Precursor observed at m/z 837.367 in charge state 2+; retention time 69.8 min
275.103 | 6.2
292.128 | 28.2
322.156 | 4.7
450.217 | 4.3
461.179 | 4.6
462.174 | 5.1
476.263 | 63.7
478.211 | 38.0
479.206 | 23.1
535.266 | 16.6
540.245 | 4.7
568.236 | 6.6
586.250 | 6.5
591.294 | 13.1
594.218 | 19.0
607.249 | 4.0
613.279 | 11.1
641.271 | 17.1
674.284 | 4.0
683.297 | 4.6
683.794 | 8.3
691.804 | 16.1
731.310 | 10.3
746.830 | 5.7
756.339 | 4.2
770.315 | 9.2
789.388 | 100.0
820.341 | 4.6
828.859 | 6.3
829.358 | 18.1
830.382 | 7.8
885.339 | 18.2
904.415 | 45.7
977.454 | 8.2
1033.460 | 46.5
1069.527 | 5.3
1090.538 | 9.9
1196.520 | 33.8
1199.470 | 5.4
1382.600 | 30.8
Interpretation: not identified

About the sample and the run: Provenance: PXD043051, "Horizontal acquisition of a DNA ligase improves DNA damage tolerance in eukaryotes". Organism of origin: Adineta vaga. Experimental condition: material: whole animal soluble protein extract. Digest: trypsin. Acquisition instrument: timsTOF Pro.